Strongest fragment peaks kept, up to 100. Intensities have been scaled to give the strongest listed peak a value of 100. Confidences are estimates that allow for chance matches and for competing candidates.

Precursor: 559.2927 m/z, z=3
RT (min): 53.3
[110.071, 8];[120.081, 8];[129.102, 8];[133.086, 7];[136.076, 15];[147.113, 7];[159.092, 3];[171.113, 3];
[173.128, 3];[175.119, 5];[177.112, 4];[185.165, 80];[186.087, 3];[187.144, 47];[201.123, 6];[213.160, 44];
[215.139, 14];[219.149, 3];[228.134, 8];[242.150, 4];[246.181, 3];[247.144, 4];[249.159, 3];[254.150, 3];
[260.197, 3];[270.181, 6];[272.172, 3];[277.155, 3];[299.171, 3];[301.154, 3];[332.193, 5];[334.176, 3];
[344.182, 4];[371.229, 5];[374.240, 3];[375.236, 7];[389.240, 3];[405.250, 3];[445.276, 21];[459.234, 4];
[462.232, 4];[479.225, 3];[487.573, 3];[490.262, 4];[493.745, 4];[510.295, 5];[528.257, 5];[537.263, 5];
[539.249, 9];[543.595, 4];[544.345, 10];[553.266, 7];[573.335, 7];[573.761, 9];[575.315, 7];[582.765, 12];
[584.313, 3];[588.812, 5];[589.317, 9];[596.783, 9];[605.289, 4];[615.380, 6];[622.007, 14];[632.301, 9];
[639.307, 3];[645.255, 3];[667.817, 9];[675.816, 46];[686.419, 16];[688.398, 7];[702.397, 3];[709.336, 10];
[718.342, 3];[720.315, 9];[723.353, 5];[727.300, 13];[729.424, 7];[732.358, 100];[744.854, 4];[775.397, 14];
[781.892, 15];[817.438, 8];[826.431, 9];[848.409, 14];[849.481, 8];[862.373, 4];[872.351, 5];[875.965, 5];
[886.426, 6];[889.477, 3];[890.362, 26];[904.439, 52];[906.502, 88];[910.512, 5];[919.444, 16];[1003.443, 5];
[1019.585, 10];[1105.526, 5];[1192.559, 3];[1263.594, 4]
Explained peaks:
ion	m/z
y1	175.119
y3	375.236
y4	490.262
y5	605.289
y6	720.315
y7	848.409
y8	919.444
y9	1105.526
y9^2	553.266
y10	1192.559
y10^2	596.783
y11	1263.594
y11^2	632.301
y12^2	675.816
y13^2	732.358
y14^2	781.892
b2	213.160
y13-H2O^2	723.353
a2	185.165
int(VISA)	371.229
immonium W	159.092
ID: LVISASWAKDDDISR 0.99
PTMs: none
Calculated mass: 1674.8577 Da
Error: -0.9 ppm
Share of listed intensity explained: 37%
Bond coverage: 13 of 14
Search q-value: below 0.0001
Protein match: Exocyst complex component 4 (EXOC4, Q96A65)
Position in protein: 633-647
Protein's organism: Homo sapiens
Observed mass: 1674.856 Da
Residues whose order the peaks leave open: I13-S14

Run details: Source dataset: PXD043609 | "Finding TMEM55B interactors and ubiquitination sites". This sample is of Homo sapiens origin. Sample conditions: strain: U2OS; material: cells; genotype: overexpression of TMEM55B-GFP; extract: GFP immunoprecipitation, gel bands. Peptides were produced with trypsin as the protease. Measured on Orbitrap Fusion Lumos (HCD).